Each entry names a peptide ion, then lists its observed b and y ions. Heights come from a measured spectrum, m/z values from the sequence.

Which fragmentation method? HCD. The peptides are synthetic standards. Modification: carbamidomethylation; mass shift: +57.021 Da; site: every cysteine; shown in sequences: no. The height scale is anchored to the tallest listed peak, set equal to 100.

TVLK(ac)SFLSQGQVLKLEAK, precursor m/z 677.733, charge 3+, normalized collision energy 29
147.113	15	y1
201.123	64	b2
218.150	22	y2
314.207	5	b3
347.193	6	y3
460.277	6	y4
484.313	5	b4
588.372	14	y5
600.851	17	y11²⁺
657.393	17	y12²⁺
701.456	18	y6
730.927	21	y13²⁺
774.443	100	y14²⁺
859.496	62	y15²⁺
916.038	59	y16²⁺
985.604	17	y9
1200.695	19	y11

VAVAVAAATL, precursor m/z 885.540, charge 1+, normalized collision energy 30
171.113	14	b2
233.150	5	y2
270.181	29	b3
341.218	100	b4
440.287	28	b5
511.324	39	b6
582.361	32	b7
653.398	10	b8
754.446	2	b9

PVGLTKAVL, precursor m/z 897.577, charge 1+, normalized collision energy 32
197.128	22	b2
254.150	51	b3
367.234	43	b4
430.302	19	y4
468.282	28	b5
531.350	18	y5
596.377	51	b6
667.414	100	b7
701.456	8	y7
766.482	66	b8